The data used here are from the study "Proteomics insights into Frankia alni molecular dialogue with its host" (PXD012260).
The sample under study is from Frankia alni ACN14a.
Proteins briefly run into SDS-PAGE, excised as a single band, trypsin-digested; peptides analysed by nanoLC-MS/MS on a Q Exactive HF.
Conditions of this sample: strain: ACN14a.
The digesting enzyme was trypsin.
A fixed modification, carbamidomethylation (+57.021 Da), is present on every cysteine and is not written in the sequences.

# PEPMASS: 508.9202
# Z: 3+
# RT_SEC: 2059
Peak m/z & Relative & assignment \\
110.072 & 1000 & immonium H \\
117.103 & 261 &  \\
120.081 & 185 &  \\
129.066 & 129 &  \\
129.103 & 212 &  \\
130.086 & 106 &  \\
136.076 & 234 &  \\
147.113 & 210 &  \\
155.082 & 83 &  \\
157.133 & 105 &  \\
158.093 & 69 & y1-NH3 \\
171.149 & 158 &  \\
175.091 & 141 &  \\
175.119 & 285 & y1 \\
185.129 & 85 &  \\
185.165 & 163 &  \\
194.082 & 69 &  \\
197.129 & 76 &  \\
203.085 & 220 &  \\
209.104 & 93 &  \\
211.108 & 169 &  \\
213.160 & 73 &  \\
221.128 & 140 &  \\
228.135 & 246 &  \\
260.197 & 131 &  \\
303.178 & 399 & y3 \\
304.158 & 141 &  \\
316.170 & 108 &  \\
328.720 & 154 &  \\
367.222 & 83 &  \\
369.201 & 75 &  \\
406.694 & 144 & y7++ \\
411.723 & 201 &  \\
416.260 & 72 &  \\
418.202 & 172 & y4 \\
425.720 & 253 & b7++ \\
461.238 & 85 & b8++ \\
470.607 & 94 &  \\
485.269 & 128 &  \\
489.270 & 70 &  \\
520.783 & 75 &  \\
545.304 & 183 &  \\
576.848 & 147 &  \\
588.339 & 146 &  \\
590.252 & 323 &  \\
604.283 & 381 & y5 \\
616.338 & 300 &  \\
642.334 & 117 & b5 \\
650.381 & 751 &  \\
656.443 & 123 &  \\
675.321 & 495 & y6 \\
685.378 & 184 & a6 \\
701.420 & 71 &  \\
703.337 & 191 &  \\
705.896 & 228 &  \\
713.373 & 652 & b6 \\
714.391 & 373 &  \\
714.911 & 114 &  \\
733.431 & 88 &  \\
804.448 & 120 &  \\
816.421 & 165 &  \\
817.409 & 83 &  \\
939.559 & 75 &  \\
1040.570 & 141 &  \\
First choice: WRDALAHAWDAGR
Certainty: confident
Molecular formula: C68H97N23O18 | Precursor error: +0.4 ppm | Share of listed intensity explained: 34% | Bonds covered: 7 of 12 | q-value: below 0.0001 | Source protein: Alcohol dehydrogenase, zinc-dependent (FRAAL3758, Q0RJB1) | Position in protein: 365-377 | Taxon: Frankia alni